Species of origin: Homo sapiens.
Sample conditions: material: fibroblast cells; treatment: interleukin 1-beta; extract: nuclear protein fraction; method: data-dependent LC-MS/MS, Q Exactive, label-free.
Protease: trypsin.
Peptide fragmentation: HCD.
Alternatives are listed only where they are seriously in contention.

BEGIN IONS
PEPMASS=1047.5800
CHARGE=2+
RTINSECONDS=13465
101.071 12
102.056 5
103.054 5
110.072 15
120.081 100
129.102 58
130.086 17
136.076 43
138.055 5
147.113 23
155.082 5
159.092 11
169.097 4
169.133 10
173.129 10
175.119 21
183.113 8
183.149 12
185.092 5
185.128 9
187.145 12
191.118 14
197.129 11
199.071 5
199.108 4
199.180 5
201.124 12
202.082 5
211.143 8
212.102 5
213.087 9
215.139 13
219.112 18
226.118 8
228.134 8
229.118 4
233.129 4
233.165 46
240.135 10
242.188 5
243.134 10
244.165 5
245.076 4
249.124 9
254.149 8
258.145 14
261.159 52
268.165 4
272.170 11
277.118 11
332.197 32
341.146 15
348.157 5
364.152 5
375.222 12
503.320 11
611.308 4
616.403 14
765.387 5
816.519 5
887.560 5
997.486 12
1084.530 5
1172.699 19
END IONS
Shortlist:
  FLAFESNIGDLASILKVEK (near certain, 99%)
Modifications: none
Molecular formula: C97H156N22O29
Matched intensity: 62%
Backbone bonds with an ion: 9 of 18
Taxon: Homo sapiens
Neutral mass: 2093.145 Da
Order taken from the database: F1-L2, F4-I8, G9-L11, S13-I14, V17-E18
Fragment assignments: 102.056 (imm(E)); 120.081 (imm(F)); 129.102 (y1-H2O); 130.086 (y1-NH3); 147.113 (y1); 173.129 (int SI-CO); 183.113 (int SI-H2O); 185.128 (int LA); 191.118 (int AF-CO); 201.124 (int SI); 202.082 (int SN); 219.112 (int AF); 228.134 (int NI); 229.118 (int DL); 233.165 (a2); 242.188 (int LK); 249.124 (int FE-CO); 258.145 (y2-H2O); 261.159 (b2); 277.118 (int FE); 332.197 (b3); 348.157 (int AFE); 364.152 (int FES); 375.222 (y3); 503.320 (y4); 616.403 (y5); 816.519 (y7); 887.560 (y8); 1172.699 (y11)